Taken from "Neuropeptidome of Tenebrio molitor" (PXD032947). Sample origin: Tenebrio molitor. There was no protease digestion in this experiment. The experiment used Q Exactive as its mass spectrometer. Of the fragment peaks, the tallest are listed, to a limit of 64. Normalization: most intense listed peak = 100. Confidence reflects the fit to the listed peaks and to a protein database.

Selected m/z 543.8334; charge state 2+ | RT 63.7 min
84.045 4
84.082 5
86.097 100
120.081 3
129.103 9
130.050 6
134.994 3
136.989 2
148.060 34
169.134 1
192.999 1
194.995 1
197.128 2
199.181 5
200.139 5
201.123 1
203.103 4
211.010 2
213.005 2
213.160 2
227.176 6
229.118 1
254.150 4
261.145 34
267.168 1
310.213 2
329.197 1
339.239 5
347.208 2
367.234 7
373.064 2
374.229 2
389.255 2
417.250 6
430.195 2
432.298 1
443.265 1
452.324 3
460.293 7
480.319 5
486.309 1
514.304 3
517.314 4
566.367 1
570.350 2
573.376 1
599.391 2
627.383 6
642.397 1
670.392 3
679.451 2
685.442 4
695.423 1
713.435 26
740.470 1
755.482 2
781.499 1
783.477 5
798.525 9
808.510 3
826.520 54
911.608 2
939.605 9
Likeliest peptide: AKFLGPVIIE
Confidence: 0.99
Close rivals: none in contention
Modified residues: none | Theoretical neutral mass: 1085.6485 Da | Bonds covered: 7 of 9 | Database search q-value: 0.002 | Measured neutral mass: 1085.652 Da
Peak identities: 84.045: immonium E-H2O, 84.082: immonium K-NH3, 86.097: immonium L/I, 120.081: immonium F, 130.050: y1-H2O, 148.060: y1, 169.134: int. PV-CO, 197.128: int. PV, 199.181: int. II-CO, 200.139: b2, 213.160: int. VI, 227.176: int. II, 254.150: int. GPV, 261.145: y2, 310.213: int. PVI, 329.197: b3-H2O, 347.208: b3, 367.234: int. LGPV, 374.229: y3, 389.255: int. KFL, 432.298: a4, 443.265: b4-NH3, 460.293: b4, 517.314: b5, 570.350: y5, 685.442: a7, 695.423: b7-H2O, 713.435: b7, 798.525: a8, 808.510: b8-H2O, 826.520: b8, 911.608: a9, 939.605: b9